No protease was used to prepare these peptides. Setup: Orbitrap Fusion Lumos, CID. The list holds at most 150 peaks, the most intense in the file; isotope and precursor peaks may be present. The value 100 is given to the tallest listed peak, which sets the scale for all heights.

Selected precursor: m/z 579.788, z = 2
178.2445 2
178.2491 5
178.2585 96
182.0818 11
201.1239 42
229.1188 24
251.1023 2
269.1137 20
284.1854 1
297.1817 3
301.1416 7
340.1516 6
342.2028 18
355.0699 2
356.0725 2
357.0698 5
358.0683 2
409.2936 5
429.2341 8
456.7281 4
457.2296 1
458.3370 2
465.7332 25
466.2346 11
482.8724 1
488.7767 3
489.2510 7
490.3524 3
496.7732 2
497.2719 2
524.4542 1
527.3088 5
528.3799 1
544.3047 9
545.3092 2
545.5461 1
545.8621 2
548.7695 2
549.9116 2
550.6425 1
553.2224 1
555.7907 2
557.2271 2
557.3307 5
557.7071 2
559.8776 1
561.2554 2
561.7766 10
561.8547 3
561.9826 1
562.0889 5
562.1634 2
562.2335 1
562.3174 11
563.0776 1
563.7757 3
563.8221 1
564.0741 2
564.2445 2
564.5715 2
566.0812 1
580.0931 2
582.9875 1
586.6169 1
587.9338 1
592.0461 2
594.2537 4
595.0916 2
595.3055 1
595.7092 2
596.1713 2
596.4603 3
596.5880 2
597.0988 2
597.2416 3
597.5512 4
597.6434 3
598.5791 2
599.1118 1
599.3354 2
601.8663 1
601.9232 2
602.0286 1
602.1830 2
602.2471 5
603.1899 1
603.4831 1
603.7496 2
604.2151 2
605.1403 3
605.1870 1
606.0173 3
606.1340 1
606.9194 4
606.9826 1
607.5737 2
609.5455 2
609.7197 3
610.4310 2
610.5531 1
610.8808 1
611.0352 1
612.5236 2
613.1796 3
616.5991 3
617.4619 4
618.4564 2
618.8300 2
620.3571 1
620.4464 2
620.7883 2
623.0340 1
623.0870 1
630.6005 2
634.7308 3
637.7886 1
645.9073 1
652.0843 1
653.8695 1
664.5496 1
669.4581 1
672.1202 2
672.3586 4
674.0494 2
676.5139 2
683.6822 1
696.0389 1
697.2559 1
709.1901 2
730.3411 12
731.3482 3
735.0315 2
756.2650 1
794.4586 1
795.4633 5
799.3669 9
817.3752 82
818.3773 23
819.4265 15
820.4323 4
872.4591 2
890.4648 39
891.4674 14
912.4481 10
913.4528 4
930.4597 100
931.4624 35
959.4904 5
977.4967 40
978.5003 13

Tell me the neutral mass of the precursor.
Evaluating 2 × (m/z − 1.00728) gives 1157.561 Da.

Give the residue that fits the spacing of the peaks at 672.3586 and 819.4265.
Delta = 147.0679; match: phenylalanine (F) (residue mass 147.0684).

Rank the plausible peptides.
- DIISKDFASY (0.99)

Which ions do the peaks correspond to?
[(930.4597, "y8"), (817.3752, "y7"), (201.1239, "a2"), (977.4967, "b9"), (890.4648, "b8"), (931.4624, "y8 iso1"), (465.7332, "y8++"), (229.1188, "b2"), (818.3773, "y7 iso1"), (269.1137, "y2"), (342.2028, "b3"), (819.4265, "b7"), (891.4674, "b8 iso1"), (978.5003, "b9 iso1"), (730.3411, "y6"), (182.0818, "y1"), (466.2346, "y8++ iso1"), (912.4481, "y8-H2O"), (799.3669, "y7-H2O"), (429.2341, "b4"), (489.2510, "b9++"), (340.1516, "y3"), (602.2471, "y5"), (959.4904, "b9-H2O"), (557.3307, "b5"), (672.3586, "b6"), (456.7281, "y8-H2O++"), (913.4528, "y8-H2O iso1"), (820.4323, "b7 iso1"), (731.3482, "y6 iso1"), (251.1023, "y2-H2O"), (872.4591, "b8-H2O"), (457.2296, "y8-H2O++ iso1")]

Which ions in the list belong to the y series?
y1, y2, y3, y5, y6, y7 and y8.

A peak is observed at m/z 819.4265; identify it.
m/z 819.4265 is b7: the first 7 residues (DIISKDF), charge 1+.